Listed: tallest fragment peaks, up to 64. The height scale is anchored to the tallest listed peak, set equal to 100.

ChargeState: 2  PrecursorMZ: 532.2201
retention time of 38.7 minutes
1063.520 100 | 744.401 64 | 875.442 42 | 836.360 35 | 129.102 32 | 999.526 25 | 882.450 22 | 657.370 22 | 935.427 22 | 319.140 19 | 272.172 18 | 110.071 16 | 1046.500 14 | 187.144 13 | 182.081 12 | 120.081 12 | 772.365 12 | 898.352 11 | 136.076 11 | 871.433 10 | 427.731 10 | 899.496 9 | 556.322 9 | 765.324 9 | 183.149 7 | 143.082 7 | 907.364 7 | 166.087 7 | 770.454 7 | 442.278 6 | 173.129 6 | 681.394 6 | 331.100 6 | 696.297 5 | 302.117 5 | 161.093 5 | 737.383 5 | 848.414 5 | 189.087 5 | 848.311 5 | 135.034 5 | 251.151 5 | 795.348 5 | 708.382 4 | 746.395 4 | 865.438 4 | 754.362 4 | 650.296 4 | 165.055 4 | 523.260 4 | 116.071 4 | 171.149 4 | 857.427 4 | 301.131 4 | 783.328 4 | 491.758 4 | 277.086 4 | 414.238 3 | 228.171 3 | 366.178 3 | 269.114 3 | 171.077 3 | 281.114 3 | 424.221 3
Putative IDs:
#1 HLDQSDSDF: 90%
Calculated monoisotopic mass: 1062.4254 Da
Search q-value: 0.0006
From protein: Nuclear factor erythroid 2-related factor 3 (NFE2L3, Q9Y4A8)
Position in protein: 477-485
Species: Homo sapiens
Neutral mass: 1062.426 Da
Order not shown by the fragments: H1-L2, Q4-D6
Fragment matches:
1063.520 100 ? | 744.401 64 ? | 875.442 42 ? | 836.360 35 ? | 129.102 32 ? | 999.526 25 ? | 882.450 22 ? | 657.370 22 ? | 935.427 22 ? | 319.140 19 ? | 272.172 18 ? | 110.071 16 H immonium | 1046.500 14 ? | 187.144 13 ? | 182.081 12 ? | 120.081 12 F immonium | 772.365 12 ? | 898.352 11 b8 | 136.076 11 ? | 871.433 10 ? | 427.731 10 ? | 899.496 9 ? | 556.322 9 ? | 765.324 9 b7-H2O | 183.149 7 ? | 143.082 7 ? | 907.364 7 ? | 166.087 7 y1 | 770.454 7 ? | 442.278 6 ? | 173.129 6 ? | 681.394 6 ? | 331.100 6 ? | 696.297 5 b6 | 302.117 5 ? | 161.093 5 ? | 737.383 5 ? | 848.414 5 ? | 189.087 5 ? | 848.311 5 ? | 135.034 5 ? | 251.151 5 b2 | 795.348 5 ? | 708.382 4 ? | 746.395 4 ? | 865.438 4 ? | 754.362 4 ? | 650.296 4 ? | 165.055 4 ? | 523.260 4 ? | 116.071 4 ? | 171.149 4 ? | 857.427 4 ? | 301.131 4 ? | 783.328 4 b7 | 491.758 4 ? | 277.086 4 ? | 414.238 3 ? | 228.171 3 ? | 366.178 3 b3 | 269.114 3 ? | 171.077 3 ? | 281.114 3 y2 | 424.221 3 ?
Likely co-fragmented peptide: KVADM(+15.99)ALHY [z=2] - y1 182.081, b2 228.171, y2 319.140, b4 414.238, y5 650.296, y7 836.360, b8 882.450, y8 935.427

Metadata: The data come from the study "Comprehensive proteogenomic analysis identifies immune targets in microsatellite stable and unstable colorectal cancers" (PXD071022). This sample is of Homo sapiens origin. Recorded for this sample: material: primary tumor tissue (colon); clinical group: gastrointestinal stromal tumor; extract: HLA class I peptides (W6/32 immunoprecipitation). A protease was not used on the sample before the peptides were measured. Measured on Orbitrap Ascend.